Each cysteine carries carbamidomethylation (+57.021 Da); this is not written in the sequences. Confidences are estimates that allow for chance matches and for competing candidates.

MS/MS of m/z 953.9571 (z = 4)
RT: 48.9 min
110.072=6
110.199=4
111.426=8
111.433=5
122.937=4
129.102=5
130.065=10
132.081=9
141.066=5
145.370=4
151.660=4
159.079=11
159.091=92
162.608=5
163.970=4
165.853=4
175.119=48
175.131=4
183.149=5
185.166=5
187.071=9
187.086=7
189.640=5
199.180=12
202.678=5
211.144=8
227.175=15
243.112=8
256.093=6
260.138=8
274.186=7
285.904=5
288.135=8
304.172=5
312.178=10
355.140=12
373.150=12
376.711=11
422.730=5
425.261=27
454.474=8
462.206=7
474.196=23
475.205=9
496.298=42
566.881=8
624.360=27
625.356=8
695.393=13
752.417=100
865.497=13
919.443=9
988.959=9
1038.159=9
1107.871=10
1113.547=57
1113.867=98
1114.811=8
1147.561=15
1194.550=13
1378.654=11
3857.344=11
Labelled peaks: 175.119 (y1+ +R); 312.178 (y2+ +H); 425.261 (y3+ +L); 496.298 (y4+ +A); 624.360 (y5+ +Q); 695.393 (y6+ +A); 752.417 (y7+ +G); 376.711 (y7++); 865.497 (y8+ +L); 187.071 (b2+ +DA); 304.172 (y5-NH3++); 159.079 (a2+); 110.072 (Imm-H)
Candidates:
#1 DAIQCGHIDVARLLLDEHGACLSAEDSLGAQALHR selected as M+1 - 60%
#2 DAIQ[Deamidated]CGHIDVARLLLDEHGACLSAEDSLGAQALHR - 30%
Source protein: Ankyrin repeat domain-containing protein 16 (ANKRD16, Q6P6B7); Protein's organism: Homo sapiens; Precursor neutral mass: 3811.799 Da (M+1 peak)

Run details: The sample material stems from Homo sapiens. MS2 fragmentation method: HCD.